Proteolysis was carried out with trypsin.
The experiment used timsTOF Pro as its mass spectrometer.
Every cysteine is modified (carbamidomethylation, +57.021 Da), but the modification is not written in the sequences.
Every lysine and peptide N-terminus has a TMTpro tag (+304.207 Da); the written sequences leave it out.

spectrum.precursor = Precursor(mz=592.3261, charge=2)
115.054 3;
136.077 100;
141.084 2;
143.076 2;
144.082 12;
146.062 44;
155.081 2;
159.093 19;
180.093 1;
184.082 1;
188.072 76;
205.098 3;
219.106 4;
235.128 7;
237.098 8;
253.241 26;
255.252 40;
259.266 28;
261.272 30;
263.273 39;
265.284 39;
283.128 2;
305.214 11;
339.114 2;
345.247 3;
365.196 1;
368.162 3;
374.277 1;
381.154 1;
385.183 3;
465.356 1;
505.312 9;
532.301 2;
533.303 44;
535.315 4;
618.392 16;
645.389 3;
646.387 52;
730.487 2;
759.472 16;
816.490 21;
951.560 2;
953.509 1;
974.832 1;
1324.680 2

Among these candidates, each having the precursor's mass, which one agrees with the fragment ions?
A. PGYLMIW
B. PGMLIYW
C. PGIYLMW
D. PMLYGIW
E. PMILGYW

E

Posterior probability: 95%
Peak identities: 136.077: immonium Y, 159.093: immonium W, 205.098: y1, 305.214: tag ion, 368.162: y2, 374.277: a1, 505.312: a2, 533.303: b2, 618.392: a3, 646.387: b3, 759.472: b4, 816.490: b5